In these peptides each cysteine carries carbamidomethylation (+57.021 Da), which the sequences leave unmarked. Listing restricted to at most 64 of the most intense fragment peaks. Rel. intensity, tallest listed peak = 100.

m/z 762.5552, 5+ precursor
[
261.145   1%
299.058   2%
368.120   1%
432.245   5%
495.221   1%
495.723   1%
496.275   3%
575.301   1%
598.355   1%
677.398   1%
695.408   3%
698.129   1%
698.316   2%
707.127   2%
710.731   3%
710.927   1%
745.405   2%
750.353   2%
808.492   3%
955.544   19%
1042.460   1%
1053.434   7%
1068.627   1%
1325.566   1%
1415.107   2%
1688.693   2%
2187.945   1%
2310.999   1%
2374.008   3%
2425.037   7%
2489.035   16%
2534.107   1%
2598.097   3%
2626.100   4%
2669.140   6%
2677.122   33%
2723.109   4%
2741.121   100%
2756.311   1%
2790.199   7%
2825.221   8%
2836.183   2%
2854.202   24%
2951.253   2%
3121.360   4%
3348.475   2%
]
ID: GRCGGRM[+15.9949]FDCRDVAFTVGEGEDHDIPIGIDKALE
Est. probability: 90%
Alternatives: none
Modifications: oxidation on M7; Calculated mass: 3807.7403 Da; Precursor mass error: -0.2 ppm; Bonds covered: 12 of 33; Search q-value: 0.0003; Taxon: Homo sapiens; Residues the ladder does not order: G1-D9, C10-E19, G20-E21, D30-A32, L33-E34
Labelled peaks:
[
261.145   1% = y2
299.058   2% = unknown
368.120   1% = internal DHD
432.245   5% = unknown
495.221   1% = unknown
495.723   1% = unknown
496.275   3% = internal PIGID
575.301   1% = y5
598.355   1% = unknown
677.398   1% = unknown
695.408   3% = unknown
698.129   1% = unknown
698.316   2% = unknown
707.127   2% = unknown
710.731   3% = unknown
710.927   1% = unknown
745.405   2% = y7
750.353   2% = unknown
808.492   3% = unknown
955.544   19% = y9
1042.460   1% = unknown
1053.434   7% = b9
1068.627   1% = y10
1325.566   1% = unknown
1415.107   2% = unknown
1688.693   2% = unknown
2187.945   1% = b19
2310.999   1% = unknown
2374.008   3% = b21
2425.037   7% = b22-CH4SO
2489.035   16% = b22
2534.107   1% = unknown
2598.097   3% = a23
2626.100   4% = b23
2669.140   6% = unknown
2677.122   33% = b24-CH4SO
2723.109   4% = b24-H2O
2741.121   100% = b24
2756.311   1% = y25
2790.199   7% = b25-CH4SO
2825.221   8% = unknown
2836.183   2% = b25-H2O
2854.202   24% = b25
2951.253   2% = b26
3121.360   4% = b28
3348.475   2% = unknown
]

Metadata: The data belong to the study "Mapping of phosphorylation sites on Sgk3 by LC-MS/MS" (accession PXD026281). The sample comes from Homo sapiens. The study maps phosphorylation sites on recombinant human Sgk3 kinase purified from two expression hosts, insect Sf9 cells and human HEK 293T cells, to check stimulation loop, turn motif and hydrophobic motif phosphorylation. Each purified protein was digested with GluC and analysed by LC-MS/MS. The sample: strain: HEK 293T cells (expression host); material: purified recombinant Sgk3 protein; extract: GluC digest. Proteins were cut into peptides with Glu-C. MS used: Q Exactive. Charge deconvolution was applied to those fragments whose charge was readable.